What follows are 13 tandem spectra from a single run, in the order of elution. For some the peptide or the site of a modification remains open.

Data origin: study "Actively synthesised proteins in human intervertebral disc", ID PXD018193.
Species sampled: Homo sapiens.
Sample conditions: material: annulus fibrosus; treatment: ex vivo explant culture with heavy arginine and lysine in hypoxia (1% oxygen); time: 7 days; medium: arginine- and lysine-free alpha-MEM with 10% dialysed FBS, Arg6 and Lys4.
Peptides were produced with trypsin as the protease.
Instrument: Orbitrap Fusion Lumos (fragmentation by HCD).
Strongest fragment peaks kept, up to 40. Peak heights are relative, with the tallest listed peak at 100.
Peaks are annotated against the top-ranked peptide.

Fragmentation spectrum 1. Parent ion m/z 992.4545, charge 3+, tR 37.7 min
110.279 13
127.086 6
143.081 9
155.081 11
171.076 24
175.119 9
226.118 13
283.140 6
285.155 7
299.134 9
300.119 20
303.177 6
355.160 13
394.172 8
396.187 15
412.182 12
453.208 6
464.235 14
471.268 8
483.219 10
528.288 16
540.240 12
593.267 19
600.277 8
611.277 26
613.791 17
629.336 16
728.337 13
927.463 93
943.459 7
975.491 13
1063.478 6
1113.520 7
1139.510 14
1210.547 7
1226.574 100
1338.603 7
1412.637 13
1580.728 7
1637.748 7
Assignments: 175.119 (y1 +R) | 303.177 (y3 +GA) | 471.268 (y5 +PA) | 528.288 (y6 +G) | 629.336 (y7 +T) | 927.463 (y10 +P[+15.9949]GQ) | 464.235 (y10(2+)) | 1113.520 (y12 +GE) | 1226.574 (y13 +P[+15.9949]) | 613.791 (y13(2+)) | 1412.637 (y15 +GE) | 1580.728 (y17 +PA) | 1637.748 (y18 +G) | 171.076 (b2 +GP[+15.9949]) | 412.182 (b5 +P[+15.9949]GA) | 483.219 (b6 +A) | 540.240 (b7 +G) | 611.277 (b8 +A) | 1063.478 (b13) | 1210.547 (b14 +F) | 1338.603 (b15 +Q) | 394.172 (b5-H2O) | 593.267 (b8-H2O) | 143.081 (a2) | 127.086 (int. GP-CO) | 155.081 (int. GP) | 226.118 (int. PQ) | 283.140 (int. GPQ) | 299.134 (int. P[+15.9949]GQ) | 300.119 (int. GEP[+15.9949]) | 355.160 (int. P[+15.9949]P[+15.9949]GA) | 396.187 (int. P[+15.9949]GPQ) | 453.208 (int. P[+15.9949]GPQG) | 600.277 (int. P[+15.9949]GPQGF)
Top candidate: GP[+15.9949]P[+15.9949]GAAGAP[+15.9949]GPQGFQGPAGEP[+15.9949]GEP[+15.9949]GQTGPAGAR
Assignment confidence: 65%
Other candidates: another sequence or form - 35%

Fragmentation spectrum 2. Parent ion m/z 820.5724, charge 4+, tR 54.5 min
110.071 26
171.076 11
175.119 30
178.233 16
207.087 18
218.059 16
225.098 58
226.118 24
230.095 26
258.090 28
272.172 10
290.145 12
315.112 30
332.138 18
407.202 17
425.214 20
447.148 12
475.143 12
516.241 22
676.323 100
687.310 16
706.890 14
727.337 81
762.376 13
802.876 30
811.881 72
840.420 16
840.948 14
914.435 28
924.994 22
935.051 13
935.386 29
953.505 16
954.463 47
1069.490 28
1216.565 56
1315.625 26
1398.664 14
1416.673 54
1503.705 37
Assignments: 175.119 (y1 +R) | 272.172 (y2 +P) | 676.323 (y5 +PC[+57.0215]F) | 935.051 (y25(3+)) | 218.059 (b2 +C[+57.0215]G) | 315.112 (b3 +P) | 475.143 (b4 +C[+57.0215]) | 447.148 (a4) | 226.118 (int. PAG) | 110.071 (imm. H) | 935.386 (y25(3+) 13C)
Top candidate: C[+57.0215]GPC[+57.0215]PAGFTGN[+0.9840]GSHC[+57.0215]TDVNEC[+57.0215]NAHPC[+57.0215]FPR picked at isotope +2
Assignment confidence: 65%
Other candidates: C[+57.0215]GPC[+57.0215]PAGFTGNGSHC[+57.0215]TDVNEC[+57.0215]N[+0.9840]AHPC[+57.0215]FPR picked at isotope +2 - 10%; C[+57.0215]GPC[+57.0215]PAGFTGNGSHC[+57.0215]TDVN[+0.9840]EC[+57.0215]NAHPC[+57.0215]FPR picked at isotope +2 - 10%
Source protein: Cartilage oligomeric matrix protein (COMP, P49747); Species: Homo sapiens

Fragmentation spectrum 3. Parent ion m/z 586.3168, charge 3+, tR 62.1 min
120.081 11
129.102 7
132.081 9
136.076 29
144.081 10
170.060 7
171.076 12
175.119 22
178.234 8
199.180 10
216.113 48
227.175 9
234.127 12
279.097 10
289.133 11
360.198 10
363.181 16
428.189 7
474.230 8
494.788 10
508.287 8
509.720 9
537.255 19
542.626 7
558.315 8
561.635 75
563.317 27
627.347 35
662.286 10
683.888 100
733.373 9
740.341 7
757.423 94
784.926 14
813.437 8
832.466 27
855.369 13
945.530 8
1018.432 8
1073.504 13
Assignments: 175.119 (y1 +R) | 508.287 (y4 +GYI) | 832.466 (y7 +PQV) | 494.788 (y8(2+) +R) | 563.317 (y9(2+) +H) | 627.347 (y10(2+) +Q) | 683.888 (y11(2+) +L) | 757.423 (y12(2+) +F) | 216.113 (a1) | 363.181 (a2) | 120.081 (imm. F) | 136.076 (imm. Y)
Top candidate: [+57.0215]-WFLQHRPQVGYIR
Assignment confidence: 90%
Chemical formula: C83H121N25O18

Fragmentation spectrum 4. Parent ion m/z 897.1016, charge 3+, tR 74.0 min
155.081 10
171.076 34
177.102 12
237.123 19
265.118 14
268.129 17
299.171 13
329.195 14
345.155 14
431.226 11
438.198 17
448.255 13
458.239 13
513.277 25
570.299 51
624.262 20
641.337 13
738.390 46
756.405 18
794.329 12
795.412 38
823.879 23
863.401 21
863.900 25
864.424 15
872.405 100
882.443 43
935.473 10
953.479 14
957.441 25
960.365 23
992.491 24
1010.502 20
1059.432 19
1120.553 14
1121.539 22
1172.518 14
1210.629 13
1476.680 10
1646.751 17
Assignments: 329.195 (y3 +GPR) | 513.277 (y5 +PS) | 570.299 (y6 +G) | 641.337 (y7 +A) | 738.390 (y8 +P) | 795.412 (y9 +G) | 882.443 (y10 +S) | 953.479 (y11 +A) | 1010.502 (y12 +G) | 935.473 (y11-H2O) | 992.491 (y12-H2O) | 1120.553 (y13-H2O) | 1121.539 (y13-NH3) | 1476.680 (y17-H2O) | 1646.751 (y19-H2O) | 823.879 (y19-H2O(2+)) | 872.405 (y20-H2O(2+)) | 345.155 (b4-H2O) | 458.239 (b5-H2O) | 756.405 (b8-H2O) | 177.102 (a2) | 155.081 (int. PG) | 171.076 (int. P[+15.9949]G) | 268.129 (int. GPP[+15.9949]) | 299.171 (int. GLQ)
Top candidate: GFTGLQGLPGPP[+15.9949]GPSGDQGASGPAGPSGPR
Assignment confidence: 20%
Other candidates: GFTGLQGLP[+15.9949]GPPGPSGDQGASGPAGPSGPR - 15%; another sequence or form - 65%

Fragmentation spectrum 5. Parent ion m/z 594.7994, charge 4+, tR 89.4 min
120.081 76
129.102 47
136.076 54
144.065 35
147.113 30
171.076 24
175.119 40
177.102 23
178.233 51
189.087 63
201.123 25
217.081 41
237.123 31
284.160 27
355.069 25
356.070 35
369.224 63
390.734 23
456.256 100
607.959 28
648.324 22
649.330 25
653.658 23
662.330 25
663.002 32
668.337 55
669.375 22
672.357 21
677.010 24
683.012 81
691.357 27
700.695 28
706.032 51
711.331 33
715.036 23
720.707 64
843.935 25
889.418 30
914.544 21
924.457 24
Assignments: none
Top candidate: no confident match

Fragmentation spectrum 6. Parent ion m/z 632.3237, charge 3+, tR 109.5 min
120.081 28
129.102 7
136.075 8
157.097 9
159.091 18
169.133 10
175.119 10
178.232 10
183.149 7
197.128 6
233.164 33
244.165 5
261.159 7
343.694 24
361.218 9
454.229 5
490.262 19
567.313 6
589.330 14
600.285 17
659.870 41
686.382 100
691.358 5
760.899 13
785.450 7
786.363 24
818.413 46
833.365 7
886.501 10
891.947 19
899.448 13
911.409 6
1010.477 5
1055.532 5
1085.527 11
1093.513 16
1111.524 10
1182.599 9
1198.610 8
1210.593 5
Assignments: 175.119 (y1 +R) | 600.285 (y5) | 786.363 (y6 +W) | 899.448 (y7 +L) | 1085.527 (y8 +W) | 1198.610 (y9 +L) | 157.097 (b2 +VG) | 129.102 (a2) | 159.091 (imm. W)
Top candidate: VGSPN[+0.9840]AAVLWLWSSHNR
Assignment confidence: 80%
Other candidates: another sequence or form - 20%

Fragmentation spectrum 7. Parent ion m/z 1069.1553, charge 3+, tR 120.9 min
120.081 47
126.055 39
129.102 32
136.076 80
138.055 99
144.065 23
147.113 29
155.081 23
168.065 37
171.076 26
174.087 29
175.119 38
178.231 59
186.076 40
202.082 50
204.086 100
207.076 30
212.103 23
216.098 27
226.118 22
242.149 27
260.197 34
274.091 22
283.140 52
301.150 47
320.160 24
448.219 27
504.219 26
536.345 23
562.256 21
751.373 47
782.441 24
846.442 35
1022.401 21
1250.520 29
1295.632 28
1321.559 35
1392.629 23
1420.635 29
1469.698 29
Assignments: 147.113 (y1 +K) | 260.197 (y2 +L) | 536.345 (y4 +YL) | 846.442 (y6 +YM[+15.9949]) | 1295.632 (y10) | 1469.698 (y12 +SS) | 202.082 (b2 +NS) | 301.150 (b3 +V) | 1250.520 (b11) | 1321.559 (b12 +A) | 1420.635 (b13 +V) | 129.102 (y1-H2O) | 782.441 (y6-CH4SO) | 283.140 (b3-H2O) | 174.087 (a2) | 1392.629 (a13) | 216.098 (int. SQ) | 120.081 (imm. F) | 136.076 (imm. Y)
Top candidate: NSVDELNNNVEAVSQTSSSSFQYM[+15.9949]YLLK with a sodium ion in place of a proton (+21.982 Da) (unlocalised)
Assignment confidence: 40%
Other candidates: another sequence or form - 60%

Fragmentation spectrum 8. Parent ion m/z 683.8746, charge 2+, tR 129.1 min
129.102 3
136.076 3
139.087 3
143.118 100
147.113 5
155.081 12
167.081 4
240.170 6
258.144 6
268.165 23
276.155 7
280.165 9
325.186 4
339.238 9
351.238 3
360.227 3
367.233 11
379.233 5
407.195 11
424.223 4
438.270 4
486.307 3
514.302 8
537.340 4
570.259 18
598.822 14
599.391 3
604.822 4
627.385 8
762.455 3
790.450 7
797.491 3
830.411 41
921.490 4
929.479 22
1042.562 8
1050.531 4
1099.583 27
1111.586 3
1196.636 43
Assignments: 147.113 (y1 +K) | 276.155 (y2 +E) | 407.195 (y3 +M) | 570.259 (y4 +Y) | 830.411 (y6 +FL) | 929.479 (y7 +V) | 1042.562 (y8 +L) | 1099.583 (y9 +G) | 1196.636 (y10 +P) | 598.822 (y10(2+)) | 268.165 (b2 +[+57.0215]-LP) | 325.186 (b3 +G) | 438.270 (b4 +L) | 537.340 (b5 +V) | 797.491 (b7 +FL) | 129.102 (y1-H2O) | 258.144 (y2-H2O) | 143.118 (a1) | 240.170 (a2) | 155.081 (int. PG) | 360.227 (int. LVF) | 367.233 (int. PGLV) | 424.223 (int. FLY) | 514.302 (int. PGLVF) | 627.385 (int. PGLVFL) | 136.076 (imm. Y)
Top candidate: [+57.0215]-LPGLVFLYMEK
Assignment confidence: 85%
Other candidates: another sequence or form - 15%
Chemical formula: C66H103N13O16S; Source protein: Prolargin (PRELP, P51888); Species: Homo sapiens

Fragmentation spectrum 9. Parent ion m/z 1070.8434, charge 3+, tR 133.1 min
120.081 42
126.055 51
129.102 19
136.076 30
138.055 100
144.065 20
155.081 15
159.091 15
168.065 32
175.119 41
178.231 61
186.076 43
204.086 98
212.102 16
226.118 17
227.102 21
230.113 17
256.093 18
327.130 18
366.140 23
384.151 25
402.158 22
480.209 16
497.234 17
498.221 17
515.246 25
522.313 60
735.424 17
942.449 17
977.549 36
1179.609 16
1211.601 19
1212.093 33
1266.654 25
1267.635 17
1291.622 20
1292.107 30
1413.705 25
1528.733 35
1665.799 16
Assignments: 175.119 (y1 +R) | 522.313 (y4 +PHL) | 735.424 (y6 +NV) | 977.549 (y8 +LE) | 1179.609 (y10 +SD) | 1266.654 (y11 +S) | 1413.705 (y12 +F) | 1528.733 (y13 +D) | 1665.799 (y14 +H) | 942.449 (y16(2+) +AF) | 1212.093 (y21(2+)) | 1292.107 (y22(2+) +C[+57.0215]) | 515.246 (b5) | 497.234 (b5-H2O) | 498.221 (b5-NH3) | 402.158 (int. N[+0.9840]GTQ) | 120.081 (imm. F)
Top candidate: IN[+0.9840]GTQIC[+57.0215]PN[+0.9840]DLVAFHDFSSDLENVPHLR
Assignment confidence: 85%
Other candidates: another sequence or form - 15%
Chemical formula: C140H212N38O47S; Source protein: Prolargin (PRELP, P51888); Species: Homo sapiens

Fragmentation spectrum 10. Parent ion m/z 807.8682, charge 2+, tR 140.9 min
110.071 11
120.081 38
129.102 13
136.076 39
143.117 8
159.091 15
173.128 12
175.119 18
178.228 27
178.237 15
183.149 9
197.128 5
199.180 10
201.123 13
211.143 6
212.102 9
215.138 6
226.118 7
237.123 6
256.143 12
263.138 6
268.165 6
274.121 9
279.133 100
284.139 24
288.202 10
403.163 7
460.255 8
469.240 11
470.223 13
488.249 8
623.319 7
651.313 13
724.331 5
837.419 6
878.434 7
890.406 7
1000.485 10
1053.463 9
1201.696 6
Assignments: 279.133 (y2 +PY) | 274.121 (b2 +IC[+57.0215]) | 403.163 (b3 +E) | 890.406 (b8) | 1053.463 (b9 +Y) | 268.165 (int. PLG) | 488.249 (int. PLGGY) | 651.313 (int. PLGGYY) | 136.076 (imm. Y) | 159.091 (imm. W)
Top candidate: IC[+57.0215]EPLGGYYPWPY
Assignment confidence: 75%
Other candidates: another sequence or form - 25%

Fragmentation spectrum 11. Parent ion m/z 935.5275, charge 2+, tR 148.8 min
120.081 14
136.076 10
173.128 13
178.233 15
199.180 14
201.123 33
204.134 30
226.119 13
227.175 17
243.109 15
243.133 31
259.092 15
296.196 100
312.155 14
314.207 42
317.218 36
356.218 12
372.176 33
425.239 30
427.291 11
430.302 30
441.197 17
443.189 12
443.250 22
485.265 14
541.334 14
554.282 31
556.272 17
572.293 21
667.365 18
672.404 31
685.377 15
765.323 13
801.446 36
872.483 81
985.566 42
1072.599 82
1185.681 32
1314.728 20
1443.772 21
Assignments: none
Top candidate: unidentified

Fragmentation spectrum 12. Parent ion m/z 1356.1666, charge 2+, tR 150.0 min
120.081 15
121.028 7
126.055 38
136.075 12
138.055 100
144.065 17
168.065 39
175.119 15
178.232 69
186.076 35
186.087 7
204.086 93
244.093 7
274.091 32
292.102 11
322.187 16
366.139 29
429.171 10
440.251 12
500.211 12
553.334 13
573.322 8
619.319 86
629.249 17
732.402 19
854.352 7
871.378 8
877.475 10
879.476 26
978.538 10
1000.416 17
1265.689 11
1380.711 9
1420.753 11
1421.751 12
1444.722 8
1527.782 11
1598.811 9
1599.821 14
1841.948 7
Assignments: 175.119 (y1 +R) | 322.187 (y2 +F) | 619.319 (y5 +PAE) | 732.402 (y6 +I) | 879.476 (y7 +F) | 978.538 (y8 +V) | 1265.689 (y11 +SSL) | 1380.711 (y12 +D) | 1527.782 (y13 +F) | 1598.811 (y14 +A) | 186.087 (b2 +[+57.0215]-GA) | 429.171 (b4 +DQ) | 500.211 (b5 +A) | 629.249 (b6 +E) | 871.378 (b8 +LE) | 1000.416 (b9 +E) | 854.352 (b8-NH3) | 120.081 (imm. F) | 1599.821 (y14 13C)
Top candidate: [+57.0215]-GADQAELEEIAFDSSLVFIPAEFR
Assignment confidence: 60%
Other candidates: another sequence or form - 40%

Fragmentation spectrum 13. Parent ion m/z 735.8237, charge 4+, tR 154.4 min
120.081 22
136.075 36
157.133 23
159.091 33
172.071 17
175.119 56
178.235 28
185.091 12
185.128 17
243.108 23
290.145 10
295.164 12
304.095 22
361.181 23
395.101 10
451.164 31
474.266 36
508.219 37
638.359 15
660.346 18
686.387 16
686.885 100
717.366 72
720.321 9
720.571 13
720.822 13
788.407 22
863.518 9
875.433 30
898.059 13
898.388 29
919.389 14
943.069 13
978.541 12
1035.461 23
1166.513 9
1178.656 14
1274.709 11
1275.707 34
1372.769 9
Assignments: 175.119 (y1 +R) | 290.145 (y2 +D) | 361.181 (y3 +A) | 474.266 (y4 +L) | 660.346 (y5 +W) | 717.366 (y6 +G) | 788.407 (y7 +A) | 875.433 (y8 +S) | 1035.461 (y9 +C[+57.0215]) | 1166.513 (y10 +M) | 185.128 (b2 +LA) | 157.133 (a2) | 136.075 (imm. Y) | 159.091 (imm. W)
Top candidate: LATTGQLYLAWQAGM[+15.9949]DMC[+57.0215]SAGWLADR + a calcium ion in place of two protons (+37.947 Da) (site open)
Assignment confidence: 25%
Other candidates: LATTGQLYLAW[+15.9949]QAGMDMC[+57.0215]SAGWLADR and a calcium ion in place of two protons (+37.947 Da), position not fixed by the fragments - 10%; LATTGQLYLAWQAGMDM[+15.9949]C[+57.0215]SAGWLADR plus a calcium ion in place of two protons (+37.947 Da), site not determined - 5%; another sequence or form - 60%